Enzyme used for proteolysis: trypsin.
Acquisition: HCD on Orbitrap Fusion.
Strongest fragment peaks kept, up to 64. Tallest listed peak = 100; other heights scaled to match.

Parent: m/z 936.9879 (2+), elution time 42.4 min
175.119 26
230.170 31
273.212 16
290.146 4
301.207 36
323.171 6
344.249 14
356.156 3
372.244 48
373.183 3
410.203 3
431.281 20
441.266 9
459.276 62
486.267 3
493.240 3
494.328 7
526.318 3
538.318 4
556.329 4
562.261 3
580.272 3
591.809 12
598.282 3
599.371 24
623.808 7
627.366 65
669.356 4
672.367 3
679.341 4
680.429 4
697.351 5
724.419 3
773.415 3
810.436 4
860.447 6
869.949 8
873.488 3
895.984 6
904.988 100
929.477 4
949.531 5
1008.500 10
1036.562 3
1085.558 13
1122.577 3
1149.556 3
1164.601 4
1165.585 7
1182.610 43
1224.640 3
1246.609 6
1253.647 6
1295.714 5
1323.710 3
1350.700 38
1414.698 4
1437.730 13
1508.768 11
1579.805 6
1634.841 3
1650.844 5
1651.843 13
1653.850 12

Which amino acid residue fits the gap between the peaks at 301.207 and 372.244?
The interval measures 71.037 and matches alanine (A), residue mass 71.037.

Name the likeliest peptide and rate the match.
(+229.16)-AASPAPPQSTSVLM(+15.99)DR
Match confidence: high, 99%

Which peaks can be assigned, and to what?
904.99: p-CH4SO++
627.37: b5
459.28: b3
372.24: b2
1182.61: y11-CH4SO
1350.70: y13-CH4SO
301.21: b1
230.17: whole tag
175.12: y1
599.37: a5
431.28: a3
273.21: a1
344.25: a2
1437.73: y14-CH4SO
1085.56: y10-CH4SO
591.81: y11-CH4SO++
1508.77: y15-CH4SO
441.27: b3-H2O
623.81: y11++
1246.61: y11
860.45: y8-CH4SO
1253.65: y12-CH4SO
323.17: PPQ internal
1295.71: a12
949.53: b8
290.15: y2
1414.70: y13
538.32: b4-H2O
556.33: b4
1149.56: y10
373.18: y3-CH4SO
486.27: y4-CH4SO
410.20: PPQS internal
672.37: y6-CH4SO
724.42: b6
1323.71: b12
773.42: y7-CH4SO
1036.56: b9
598.28: PPQSTS internal
1224.64: b11

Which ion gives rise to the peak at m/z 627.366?
The peak at m/z 627.366 is b5: the first 5 residues (AASPA), charge 1+.

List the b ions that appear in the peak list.
b1, b2, b3, b4, b5, b6, b8, b9, b11 and b12.

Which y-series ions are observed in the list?
y1, y2, y10, y11 and y13.